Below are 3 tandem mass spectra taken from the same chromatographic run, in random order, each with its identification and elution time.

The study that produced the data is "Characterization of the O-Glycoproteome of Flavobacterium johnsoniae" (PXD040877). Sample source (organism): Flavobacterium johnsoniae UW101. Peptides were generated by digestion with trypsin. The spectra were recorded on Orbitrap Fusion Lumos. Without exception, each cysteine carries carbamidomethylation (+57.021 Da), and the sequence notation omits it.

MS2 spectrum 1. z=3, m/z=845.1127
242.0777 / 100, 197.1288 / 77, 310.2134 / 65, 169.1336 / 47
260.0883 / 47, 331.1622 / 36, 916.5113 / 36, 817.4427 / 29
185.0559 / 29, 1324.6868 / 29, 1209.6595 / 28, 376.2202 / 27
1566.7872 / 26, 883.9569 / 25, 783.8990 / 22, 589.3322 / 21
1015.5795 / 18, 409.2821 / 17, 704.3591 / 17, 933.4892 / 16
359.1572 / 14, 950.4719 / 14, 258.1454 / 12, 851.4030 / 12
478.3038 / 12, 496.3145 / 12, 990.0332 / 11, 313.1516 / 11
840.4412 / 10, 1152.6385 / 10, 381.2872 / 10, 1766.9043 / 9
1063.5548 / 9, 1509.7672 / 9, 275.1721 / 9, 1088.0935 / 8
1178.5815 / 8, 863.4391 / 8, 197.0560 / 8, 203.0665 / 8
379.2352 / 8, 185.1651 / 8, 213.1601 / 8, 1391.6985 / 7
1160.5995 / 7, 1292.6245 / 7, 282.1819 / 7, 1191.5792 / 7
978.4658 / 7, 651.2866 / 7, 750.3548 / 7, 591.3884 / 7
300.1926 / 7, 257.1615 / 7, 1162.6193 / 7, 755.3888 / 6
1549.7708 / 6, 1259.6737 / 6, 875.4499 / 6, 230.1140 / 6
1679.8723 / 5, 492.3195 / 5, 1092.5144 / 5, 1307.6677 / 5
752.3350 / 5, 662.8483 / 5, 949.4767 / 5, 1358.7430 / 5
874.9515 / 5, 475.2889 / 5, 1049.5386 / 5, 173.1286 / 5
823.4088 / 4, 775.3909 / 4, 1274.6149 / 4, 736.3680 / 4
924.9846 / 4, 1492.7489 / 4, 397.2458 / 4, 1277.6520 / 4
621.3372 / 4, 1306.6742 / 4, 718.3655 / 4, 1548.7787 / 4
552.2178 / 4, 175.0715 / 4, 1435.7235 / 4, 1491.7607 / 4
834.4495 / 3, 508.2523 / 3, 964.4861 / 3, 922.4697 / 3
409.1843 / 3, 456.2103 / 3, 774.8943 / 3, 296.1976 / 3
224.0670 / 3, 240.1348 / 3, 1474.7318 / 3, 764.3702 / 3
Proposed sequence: DSGVPVIVSIGGQN(deam)GHVVLDNVTQK (prob. 0.99)
Peak assignments: {"internal-VP-CO": 169.1336, "a2": 175.0715, "b2-H2O": 185.0559, "internal-VI-CO": 185.1651, "internal-VP": 197.1288, "b2": 203.0665, "internal-VI": 213.1601, "internal-TQ": 230.1140, "b3-H2O": 242.0777, "y2-H2O": 257.1615, "y2-NH3": 258.1454, "b3": 260.0883, "y2": 275.1721, "internal-IVS-H2O": 282.1819, "internal-VPV": 296.1976, "internal-IVS": 300.1926, "internal-PVI": 310.2134, "a4": 331.1622, "b4": 359.1572, "y3": 376.2202, "internal-N(deam)GHV": 409.1843, "internal-VPVI": 409.2821, "b5": 456.2103, "y4": 475.2889, "internal-PVIVS": 496.3145, "y5": 589.3322, "y12++": 662.8483, "y6": 704.3591, "y13-NH3++": 718.3655, "y14++": 755.3888, "y15-H2O++": 774.8943, "y15-NH3++": 775.3909, "y15++": 783.8990, "y7": 817.4427, "y16++": 840.4412, "y17-H2O++": 874.9515, "y17-NH3++": 875.4499, "y17++": 883.9569, "y8": 916.5113, "y18-NH3++": 924.9846, "y18++": 933.4892, "b20-NH3++": 964.4861, "y19++": 990.0332, "y9": 1015.5795, "y21++": 1088.0935, "y10": 1152.6385, "b13": 1209.6595, "b14-H2O": 1306.6742, "b14-H2O M+1": 1307.6677, "b14": 1324.6868, "y13-NH3": 1435.7235, "y14-H2O": 1491.7607, "y14-NH3": 1492.7489, "y14": 1509.7672, "y15-H2O": 1548.7787, "y15-NH3": 1549.7708, "y15": 1566.7872, "y16": 1679.8723, "y17": 1766.9043}
Retention time: 41.6 min

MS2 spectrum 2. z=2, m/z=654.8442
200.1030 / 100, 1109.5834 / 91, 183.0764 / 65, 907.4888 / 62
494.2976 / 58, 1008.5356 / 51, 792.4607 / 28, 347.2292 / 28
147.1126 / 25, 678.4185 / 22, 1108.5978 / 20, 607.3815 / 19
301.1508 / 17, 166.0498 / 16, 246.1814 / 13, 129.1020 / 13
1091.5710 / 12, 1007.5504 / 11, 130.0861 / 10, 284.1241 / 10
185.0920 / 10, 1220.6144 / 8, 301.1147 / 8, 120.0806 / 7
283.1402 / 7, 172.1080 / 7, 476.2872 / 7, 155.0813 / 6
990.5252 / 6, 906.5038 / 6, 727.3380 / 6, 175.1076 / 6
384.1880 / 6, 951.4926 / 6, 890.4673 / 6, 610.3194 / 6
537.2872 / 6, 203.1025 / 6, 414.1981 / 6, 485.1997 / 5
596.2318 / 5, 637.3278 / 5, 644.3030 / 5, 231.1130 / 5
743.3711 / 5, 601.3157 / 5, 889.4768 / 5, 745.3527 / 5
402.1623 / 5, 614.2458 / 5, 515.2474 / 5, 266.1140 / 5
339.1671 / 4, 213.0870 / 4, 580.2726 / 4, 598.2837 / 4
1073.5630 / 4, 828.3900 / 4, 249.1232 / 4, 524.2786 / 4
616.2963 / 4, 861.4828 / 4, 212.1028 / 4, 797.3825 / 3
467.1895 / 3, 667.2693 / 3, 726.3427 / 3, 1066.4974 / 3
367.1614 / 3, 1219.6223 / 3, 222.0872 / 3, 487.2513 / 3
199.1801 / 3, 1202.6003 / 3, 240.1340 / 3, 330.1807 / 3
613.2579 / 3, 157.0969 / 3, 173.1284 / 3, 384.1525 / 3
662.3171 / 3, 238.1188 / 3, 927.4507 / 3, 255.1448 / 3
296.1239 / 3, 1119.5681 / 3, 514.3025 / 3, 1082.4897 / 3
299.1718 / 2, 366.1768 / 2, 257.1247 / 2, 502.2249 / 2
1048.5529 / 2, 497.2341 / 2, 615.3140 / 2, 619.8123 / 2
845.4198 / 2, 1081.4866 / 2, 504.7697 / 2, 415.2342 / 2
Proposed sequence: AQTTN(deam)NAIFTVK (prob. 0.98)
Peak assignments: {"Imm-F": 120.0806, "y1-H2O": 129.1020, "y1-NH3": 130.0861, "y1": 147.1126, "a2": 172.1080, "internal-TT-CO": 175.1076, "b2-NH3": 183.0764, "internal-TT-H2O": 185.0920, "b2": 200.1030, "internal-TT": 203.1025, "internal-FT-H2O": 231.1130, "y2": 246.1814, "internal-FT": 249.1232, "b3-H2O": 283.1402, "b3-NH3": 284.1241, "internal-NAI": 299.1718, "internal-N(deam)NA": 301.1147, "b3": 301.1508, "y3": 347.2292, "b4-H2O": 384.1880, "internal-TN(deam)NA": 402.1623, "internal-N(deam)NAI": 414.1981, "y4-H2O": 476.2872, "y4": 494.2976, "y9++": 504.7697, "y5": 607.3815, "y11-H2O++": 610.3194, "b6-H2O": 613.2579, "b6-NH3": 614.2458, "y6": 678.4185, "y7": 792.4607, "b8-H2O": 797.3825, "y8-H2O": 889.4768, "y8-NH3": 890.4673, "y8": 907.4888, "y9-H2O": 990.5252, "y9": 1008.5356, "y10-H2O": 1091.5710, "y10": 1109.5834, "y11-H2O": 1219.6223, "y11-NH3": 1220.6144}
Retention time: 30.7 min

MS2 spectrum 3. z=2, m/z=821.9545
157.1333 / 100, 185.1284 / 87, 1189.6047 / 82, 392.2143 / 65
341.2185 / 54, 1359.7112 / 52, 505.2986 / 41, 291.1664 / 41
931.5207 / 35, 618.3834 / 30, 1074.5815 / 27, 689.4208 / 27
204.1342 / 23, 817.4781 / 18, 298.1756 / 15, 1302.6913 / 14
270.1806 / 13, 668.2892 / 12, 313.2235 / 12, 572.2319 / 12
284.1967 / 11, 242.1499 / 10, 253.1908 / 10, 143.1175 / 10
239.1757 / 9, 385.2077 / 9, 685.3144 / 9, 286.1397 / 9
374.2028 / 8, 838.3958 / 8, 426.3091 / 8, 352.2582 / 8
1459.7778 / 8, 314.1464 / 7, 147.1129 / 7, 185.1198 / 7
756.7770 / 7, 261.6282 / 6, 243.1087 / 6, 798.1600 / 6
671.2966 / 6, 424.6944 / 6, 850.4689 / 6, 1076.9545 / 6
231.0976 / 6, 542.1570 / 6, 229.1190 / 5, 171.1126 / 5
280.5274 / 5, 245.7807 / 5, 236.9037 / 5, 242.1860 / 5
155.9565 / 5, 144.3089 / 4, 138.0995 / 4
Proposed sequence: AIVGIDE(me)NQALLTSGK (prob. 0.90)
Peak assignments: {"internal-GI-CO": 143.1175, "y1": 147.1129, "a2": 157.1333, "internal-GI": 171.1126, "b2": 185.1284, "y2": 204.1342, "internal-ID": 229.1190, "internal-NQ": 243.1087, "internal-IVG": 270.1806, "b3": 284.1967, "internal-GID": 286.1397, "y3": 291.1664, "a4": 313.2235, "internal-NQA": 314.1464, "b4": 341.2185, "y4-H2O": 374.2028, "internal-VGID": 385.2077, "y4": 392.2143, "y5": 505.2986, "y6": 618.3834, "y7": 689.4208, "y8": 817.4781, "y9": 931.5207, "y10": 1074.5815, "y11": 1189.6047, "y12": 1302.6913, "y13": 1359.7112}
Retention time: 38.3 min